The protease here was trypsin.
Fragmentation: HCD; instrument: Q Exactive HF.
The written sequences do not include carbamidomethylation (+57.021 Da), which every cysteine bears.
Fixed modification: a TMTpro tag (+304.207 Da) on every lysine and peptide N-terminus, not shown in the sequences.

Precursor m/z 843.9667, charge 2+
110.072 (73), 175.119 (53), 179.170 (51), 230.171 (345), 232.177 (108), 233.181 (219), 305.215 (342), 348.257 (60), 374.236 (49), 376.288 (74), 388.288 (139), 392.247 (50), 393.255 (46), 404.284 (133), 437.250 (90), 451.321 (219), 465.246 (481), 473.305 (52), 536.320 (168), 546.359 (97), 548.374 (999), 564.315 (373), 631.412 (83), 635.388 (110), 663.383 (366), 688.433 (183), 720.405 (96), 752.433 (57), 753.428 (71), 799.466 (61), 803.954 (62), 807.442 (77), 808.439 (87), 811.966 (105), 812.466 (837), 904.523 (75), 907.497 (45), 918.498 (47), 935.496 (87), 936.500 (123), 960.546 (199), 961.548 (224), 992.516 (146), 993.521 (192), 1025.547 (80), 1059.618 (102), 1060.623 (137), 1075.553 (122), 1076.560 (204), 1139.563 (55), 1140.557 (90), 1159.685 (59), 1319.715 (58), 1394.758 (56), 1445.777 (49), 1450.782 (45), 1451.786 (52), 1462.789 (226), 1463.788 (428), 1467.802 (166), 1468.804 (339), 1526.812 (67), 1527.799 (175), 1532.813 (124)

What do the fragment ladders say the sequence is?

Precursor: m/z 843.9667; charge: 2+; neutral mass: 1685.919 Da.

With water plus a proton (19.018) as the starting point, the y ladder from the C-terminus reads:
y1 451.321: +432.303 = K(+304.21)
y2 548.374: +97.053 = P
y4 752.433: +204.059 = a gap that fits G + M(+15.99) (order open)
How far from the last y ion to MH+? 934.49 = an unassigned stretch

b series (read from the N-terminus; start 1.007, a proton):
b1 465.246: +464.239 = C(+57.02) with the terminal +304.21
b2 564.315: +99.069 = V
b3 663.383: +99.068 = V
b4 720.405: +57.022 = G
b5 807.442: +87.037 = S
b6 935.496: +128.054 = Q
b7 992.516: +57.020 = G
b8 1139.563: +147.047 = M(+15.99)
MH+ - H2O - last b ion: 529.35 = a gap that fits K(+304.21) + P (order open)

Result: CVVGSQGM[Oxidation]PK, 1685.909 Da (calculated).

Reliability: 99%
Peak identities: 451.321 -> y1; 548.374 -> y2; 752.433 -> y4; 465.246 -> b1; 564.315 -> b2; 663.383 -> b3; 720.405 -> b4; 807.442 -> b5; 935.496 -> b6; 992.516 -> b7; 1139.563 -> b8; 631.412 -> y3-CH4SO; 688.433 -> y4-CH4SO; 960.546 -> y7-CH4SO; 1059.618 -> y8-CH4SO; 1075.553 -> b8-CH4SO; 437.250 -> a1; 536.320 -> a2; 635.388 -> a3; 907.497 -> a6; 811.966 -> prec-CH4SO++; 305.215 -> tag ion; 961.548 -> y7-CH4SO iso1